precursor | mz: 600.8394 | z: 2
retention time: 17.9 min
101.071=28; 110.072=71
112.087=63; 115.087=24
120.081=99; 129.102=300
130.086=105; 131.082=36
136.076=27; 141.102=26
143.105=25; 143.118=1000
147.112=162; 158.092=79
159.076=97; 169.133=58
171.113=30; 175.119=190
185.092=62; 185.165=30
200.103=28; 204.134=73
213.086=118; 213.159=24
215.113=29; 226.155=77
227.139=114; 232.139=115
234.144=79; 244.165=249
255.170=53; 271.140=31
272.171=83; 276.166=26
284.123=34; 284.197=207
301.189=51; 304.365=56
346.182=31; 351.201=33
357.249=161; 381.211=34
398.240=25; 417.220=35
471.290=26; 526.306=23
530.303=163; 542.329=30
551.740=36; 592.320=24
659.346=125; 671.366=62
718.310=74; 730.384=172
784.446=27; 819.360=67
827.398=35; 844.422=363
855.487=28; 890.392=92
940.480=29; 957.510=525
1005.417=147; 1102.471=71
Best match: TK[Methyl]LNAELANGR
Assignment confidence: uncertain, 50%
Close rivals: TK[Methyl]LNAEIANGR, outside chance, 35%
Peak identities for the leading candidate: immonium R-NH3 112.087; y1-NH3 158.092; y1 175.119; y2-NH3 215.113; b2-H2O 226.155; b2-NH3 227.139; y2 232.139; b2 244.165; y3 346.182; b3 357.249; y4 417.220; b4 471.290; y5 530.303; b5 542.329; precursor-NH3++ 592.320; y6 659.346; b6 671.366; y7 730.384; b7 784.446; y8-NH3 827.398; y8 844.422; b8 855.487; y9-NH3 940.480; y9 957.510

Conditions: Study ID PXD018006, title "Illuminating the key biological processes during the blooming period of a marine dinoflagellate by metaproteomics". Origin (species): Prorocentrum donghaiense. Sample conditions: material: cells (field phytoplankton); setting: coastal sea, dinoflagellate bloom area; extract: tryptic peptides, high-pH reversed-phase fraction. The proteins underwent trypsin digestion. The spectra come from Q Exactive HF, and fragmentation was by HCD.